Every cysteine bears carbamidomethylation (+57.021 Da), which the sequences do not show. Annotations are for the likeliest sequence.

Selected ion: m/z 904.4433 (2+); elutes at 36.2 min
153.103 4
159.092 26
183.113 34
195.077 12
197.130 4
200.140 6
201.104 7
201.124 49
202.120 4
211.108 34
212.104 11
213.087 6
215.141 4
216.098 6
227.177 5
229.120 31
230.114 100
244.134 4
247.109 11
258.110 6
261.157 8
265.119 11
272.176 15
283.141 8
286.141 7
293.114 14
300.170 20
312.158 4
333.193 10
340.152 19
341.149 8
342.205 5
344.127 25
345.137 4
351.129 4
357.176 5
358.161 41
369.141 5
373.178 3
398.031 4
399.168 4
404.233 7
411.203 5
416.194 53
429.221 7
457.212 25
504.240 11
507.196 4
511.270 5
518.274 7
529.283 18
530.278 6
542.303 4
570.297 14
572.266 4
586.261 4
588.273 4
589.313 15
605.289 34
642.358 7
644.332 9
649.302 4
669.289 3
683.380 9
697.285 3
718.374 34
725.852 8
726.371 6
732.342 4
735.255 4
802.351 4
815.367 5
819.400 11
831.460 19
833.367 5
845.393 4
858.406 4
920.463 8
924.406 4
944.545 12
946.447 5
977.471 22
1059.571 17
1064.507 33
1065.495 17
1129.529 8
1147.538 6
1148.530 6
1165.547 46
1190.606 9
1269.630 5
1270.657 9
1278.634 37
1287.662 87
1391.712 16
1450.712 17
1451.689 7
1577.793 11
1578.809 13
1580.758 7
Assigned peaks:
y2	261.16
y4	504.24
y5	605.29
y6	718.37
y7	831.46
y8	944.55
y9	1059.57
y9++	530.28
y10	1190.61
y11	1287.66
y11++	644.33
y12	1450.71
y12++	725.85
b2	229.12
b3	358.16
y3-NH3	373.18
y5-NH3	588.27
y11-H2O	1269.63
y11-NH3	1270.66
b2-H2O	211.11
b3-H2O	340.15
a2	201.12
DLI internal	342.21
PMD internal	344.13
PMDL internal	457.21
PMDLI internal	570.30
PMDLII internal	683.38
Peptide call: EVEYPMDLIITNENK
How sure: high, 99%
Modified residues: none
Chemical formula: C79H126N18O28S
Calculated monoisotopic mass: 1806.8710 Da
Intensity explained: 40%
Bond coverage: 11 of 14
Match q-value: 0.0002
Precursor neutral mass: 1806.872 Da
Specificity: one end was not made by the enzyme
Stretches of unproven order: E1-V2, N12-E13, N14-K15

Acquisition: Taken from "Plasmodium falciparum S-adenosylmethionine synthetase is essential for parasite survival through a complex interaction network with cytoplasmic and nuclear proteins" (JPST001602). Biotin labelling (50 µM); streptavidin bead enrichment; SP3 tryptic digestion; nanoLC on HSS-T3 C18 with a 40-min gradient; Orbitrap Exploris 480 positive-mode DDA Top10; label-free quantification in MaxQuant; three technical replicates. Sample details: organism: Plasmodium falciparum; strain: NF54; extract: streptavidin pull-down of biotinylated proteins; method: nanoLC-MS/MS Orbitrap Exploris 480 DDA positive mode. Peptides were produced with trypsin as the protease. Fragmentation | HCD.